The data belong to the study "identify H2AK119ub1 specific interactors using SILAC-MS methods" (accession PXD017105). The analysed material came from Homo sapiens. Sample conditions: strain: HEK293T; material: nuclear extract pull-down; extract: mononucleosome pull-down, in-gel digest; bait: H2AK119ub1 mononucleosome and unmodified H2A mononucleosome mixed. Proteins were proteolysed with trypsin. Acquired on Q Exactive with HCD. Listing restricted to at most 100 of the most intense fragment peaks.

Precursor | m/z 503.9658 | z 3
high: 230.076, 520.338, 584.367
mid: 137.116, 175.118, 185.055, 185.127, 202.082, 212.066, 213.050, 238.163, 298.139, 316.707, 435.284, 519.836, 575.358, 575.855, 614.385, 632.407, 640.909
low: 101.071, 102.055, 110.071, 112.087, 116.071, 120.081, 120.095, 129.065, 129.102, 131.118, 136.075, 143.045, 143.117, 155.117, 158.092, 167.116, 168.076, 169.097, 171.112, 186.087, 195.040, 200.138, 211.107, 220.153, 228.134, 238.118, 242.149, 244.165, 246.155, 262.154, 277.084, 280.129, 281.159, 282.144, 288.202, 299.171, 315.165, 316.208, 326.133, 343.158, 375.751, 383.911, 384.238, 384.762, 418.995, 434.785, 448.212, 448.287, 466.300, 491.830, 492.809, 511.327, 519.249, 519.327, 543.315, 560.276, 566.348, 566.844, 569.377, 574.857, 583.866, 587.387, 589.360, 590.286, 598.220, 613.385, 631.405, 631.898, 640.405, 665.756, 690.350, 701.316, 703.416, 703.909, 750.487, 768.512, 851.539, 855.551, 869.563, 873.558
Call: DNIQGITK(+8)PAIR(+10)R(+10) (99%)
Calculated monoisotopic mass: 1508.8781 Da
Matched intensity: 59%
Backbone bonds with an ion: 8 of 12
Source protein: Histone H4 (H4C1, P62805)
Precursor neutral mass: 1508.876 Da
Interpreted peaks: 101.071: immonium Q, 143.117: internal GI-CO, 158.092: internal QG-CO, 167.116: y_1-H2O, 169.097: internal PA, 171.112: internal GI, 185.127: y_1, 186.087: internal QG, 200.138: internal NI-CO, 202.082: a_2, 212.066: b_2-H2O, 213.050: b_2-NH3, 220.153: internal TK(+8)-H2O, 228.134: internal NI, 230.076: b_2, 238.163: internal TK(+8), 242.149: internal IQ, 299.171: internal IQG, 315.165: a_3, 316.707: y_5++, 326.133: b_3-NH3, 343.158: b_3, 384.762: y_6++, 435.284: y_7++, 448.287: internal PAIR(+10), 491.830: y_8++, 511.327: y_9-H2O++, 520.338: y_9++, 575.358: y_10-H2O++, 575.855: y_10-NH3++, 584.367: y_10++, 631.898: y_11-H2O++, 632.407: y_5, 640.909: y_11++, 768.512: y_6, 869.563: y_7